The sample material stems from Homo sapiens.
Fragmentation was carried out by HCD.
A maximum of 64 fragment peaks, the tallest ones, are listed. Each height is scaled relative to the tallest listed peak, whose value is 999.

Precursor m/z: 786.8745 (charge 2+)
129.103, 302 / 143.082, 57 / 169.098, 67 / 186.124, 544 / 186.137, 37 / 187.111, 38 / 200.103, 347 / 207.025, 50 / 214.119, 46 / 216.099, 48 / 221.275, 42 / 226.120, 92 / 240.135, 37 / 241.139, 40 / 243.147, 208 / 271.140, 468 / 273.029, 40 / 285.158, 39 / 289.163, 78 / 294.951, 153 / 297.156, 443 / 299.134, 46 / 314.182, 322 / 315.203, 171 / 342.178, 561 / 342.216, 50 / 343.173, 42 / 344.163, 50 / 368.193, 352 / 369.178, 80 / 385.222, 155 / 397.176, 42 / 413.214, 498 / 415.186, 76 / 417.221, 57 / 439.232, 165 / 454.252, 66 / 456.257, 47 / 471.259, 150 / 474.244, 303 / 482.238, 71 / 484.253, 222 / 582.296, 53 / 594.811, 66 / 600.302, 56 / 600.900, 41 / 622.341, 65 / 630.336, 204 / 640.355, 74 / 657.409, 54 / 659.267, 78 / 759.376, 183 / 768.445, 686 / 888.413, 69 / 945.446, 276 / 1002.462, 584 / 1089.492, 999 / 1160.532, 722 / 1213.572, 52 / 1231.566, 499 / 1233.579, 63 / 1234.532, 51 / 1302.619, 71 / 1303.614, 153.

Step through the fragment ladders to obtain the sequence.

Precursor (2+) at m/z 786.8745: neutral mass 1571.734 Da.

y series from the C-terminal end, starting value H2O + H+ (19.018):
y? 289.163: +270.145 = a gap that could be N + R
y? 417.221: +128.058 = a gap that could be Q, or A + G
y? 474.244: +57.023 = G
y? 630.336: +156.092 = a gap that could be R, or G + V
y? 759.376: +129.040 = E
y? 888.413: +129.037 = E
y? 945.446: +57.033 = G
y? 1002.462: +57.016 = G
y? 1089.492: +87.030 = S
y? 1160.532: +71.040 = A
y? 1231.566: +71.034 = A
y? 1302.619: +71.053 = A
Mass difference, last y ion to MH+: 270.12 = a gap of unknown composition

From a start of one proton (1.007), the b ions read from the N-terminal end:
b2 143.082: +142.075 = tentatively A + A
b3 200.103: +57.021 = G
b4 271.140: +71.037 = A
b5 342.178: +71.038 = A
b6 413.214: +71.036 = A
b7 484.253: +71.039 = A

Reading, N- to C-terminus: (142.075 Da)GAAAASGGEE(156.092 Da)G(128.058 Da)(270.145 Da) (unresolved stretches are given as masses).

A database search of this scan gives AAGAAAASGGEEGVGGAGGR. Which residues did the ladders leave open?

AA weighs 142.074, for the gap of 142.075.
GV weighs 156.090, for the gap of 156.092.
GA weighs 128.059, for the gap of 128.058.
GGR weighs 270.144, for the gap of 270.145.
Its calculated mass is 1571.729 Da, and the precursor gives 1571.734.

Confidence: 99%
Explained peaks:
ion	m/z
b2	143.082
b3	200.103
int AAA	214.119
int ASG	216.099
a4	243.147
b4	271.140
int AAAA	285.158
y3	289.163
a5	314.182
b5	342.178
y4-NH3	343.173
a6	385.222
b6	413.214
int EEGV	415.186
y5	417.221
a7	456.257
y6	474.244
b7	484.253
y8	630.336
y9	759.376
y10	888.413
y11	945.446
y12	1002.462
y13	1089.492
y14	1160.532
y15-H2O	1213.572
y15	1231.566
y16	1302.619